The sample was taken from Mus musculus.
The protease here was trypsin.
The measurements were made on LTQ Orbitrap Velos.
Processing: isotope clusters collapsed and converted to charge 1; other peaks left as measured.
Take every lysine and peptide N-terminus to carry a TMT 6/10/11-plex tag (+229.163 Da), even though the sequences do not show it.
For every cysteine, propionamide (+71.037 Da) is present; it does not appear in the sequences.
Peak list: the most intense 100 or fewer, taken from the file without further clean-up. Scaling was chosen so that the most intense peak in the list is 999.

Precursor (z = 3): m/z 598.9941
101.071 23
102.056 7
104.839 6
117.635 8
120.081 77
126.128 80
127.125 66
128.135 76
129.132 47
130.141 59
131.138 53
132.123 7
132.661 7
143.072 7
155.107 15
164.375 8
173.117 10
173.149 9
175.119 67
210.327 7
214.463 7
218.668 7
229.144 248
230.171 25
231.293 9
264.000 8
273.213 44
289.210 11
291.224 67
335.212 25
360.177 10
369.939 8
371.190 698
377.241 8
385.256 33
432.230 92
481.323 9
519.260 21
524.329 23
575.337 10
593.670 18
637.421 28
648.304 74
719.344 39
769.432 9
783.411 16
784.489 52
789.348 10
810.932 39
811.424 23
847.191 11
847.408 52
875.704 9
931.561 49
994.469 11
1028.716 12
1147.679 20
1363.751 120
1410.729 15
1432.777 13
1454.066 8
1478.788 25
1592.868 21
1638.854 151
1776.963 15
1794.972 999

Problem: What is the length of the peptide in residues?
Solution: It has 13 residues.

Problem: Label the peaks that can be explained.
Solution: y1 +R (175.119), y3 +PL (385.256), y9 (1147.679), y11 +SE (1363.751), y12 +N(+0.98) (1478.788), b2 +SN(+0.98) (432.230), b3 +S (519.260), b4 +E (648.304), b5 +A (719.344), b6 +Q (847.408), b7 +F (994.469), b10 +FLR (1410.729), b12^2 +PL (810.932), y4-NH3 (524.329), y5-NH3 (637.421), y6-NH3 (784.489), y7-NH3 (931.561), a1 (289.210), precursor (1794.972), immonium Q (101.071), immonium E (102.056), immonium F (120.081), cleaved tag (230.171), tag reporter (126.128), tag reporter (127.125), tag reporter (128.135), tag reporter (129.132), tag reporter (130.141), tag reporter (131.138)

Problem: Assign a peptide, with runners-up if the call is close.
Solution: SN(+0.98)SEAQFFLRPLR, 98%

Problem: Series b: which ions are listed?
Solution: b2, b3, b4, b5, b6, b7, b10 and b12.

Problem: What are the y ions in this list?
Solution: y1, y3, y9, y11 and y12.

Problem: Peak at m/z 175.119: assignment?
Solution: Peak m/z 175.119 -> y1: the last residue (R), charge 1+.